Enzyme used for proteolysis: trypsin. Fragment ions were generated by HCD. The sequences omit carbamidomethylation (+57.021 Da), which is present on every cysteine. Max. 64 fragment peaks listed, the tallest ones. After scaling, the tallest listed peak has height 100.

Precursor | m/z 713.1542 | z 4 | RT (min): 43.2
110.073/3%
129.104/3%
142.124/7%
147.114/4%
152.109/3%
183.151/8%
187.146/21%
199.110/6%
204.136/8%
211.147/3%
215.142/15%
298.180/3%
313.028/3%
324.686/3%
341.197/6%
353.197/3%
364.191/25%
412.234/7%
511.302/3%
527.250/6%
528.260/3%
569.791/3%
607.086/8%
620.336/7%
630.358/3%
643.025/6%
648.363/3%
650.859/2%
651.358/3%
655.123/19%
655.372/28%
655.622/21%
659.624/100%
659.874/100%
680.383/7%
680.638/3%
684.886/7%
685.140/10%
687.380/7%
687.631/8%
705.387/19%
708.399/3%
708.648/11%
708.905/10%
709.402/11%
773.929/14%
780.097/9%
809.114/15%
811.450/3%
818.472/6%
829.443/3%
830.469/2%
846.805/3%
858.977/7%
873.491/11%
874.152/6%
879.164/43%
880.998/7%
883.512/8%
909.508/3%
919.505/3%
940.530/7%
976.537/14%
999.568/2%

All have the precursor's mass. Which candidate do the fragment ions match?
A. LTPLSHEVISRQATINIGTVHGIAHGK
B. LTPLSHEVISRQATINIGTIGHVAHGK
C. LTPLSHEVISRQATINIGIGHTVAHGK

B, that is, LTPLSHEVISRQATINIGTIGHVAHGK. Matches (b and y ions) = 14 for A, 19 for B and 14 for C.

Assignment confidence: 99%
Matched peaks:
659.624,y25++++
659.874,y25++++ isotope
879.164,y25+++
187.146,a2+
705.387,y7+
215.142,b2+
809.114,y23+++
976.537,y10+
708.648,precursor-H2O++++
709.402,y14++
708.905,precursor-NH3++++
685.140,y26++++ isotope
780.097,y22+++
204.136,y2+
880.998,b16++
684.886,y26++++
412.234,y4+
341.197,y3+
818.472,y8+
147.114,y1+
353.197,y7++
129.104,y1-H2O+
298.180,PLS internal
324.686,y6++
919.505,y9+
648.363,y6+
110.073,H immonium
511.302,y5+
846.805,y24+++
708.399,b13-NH3++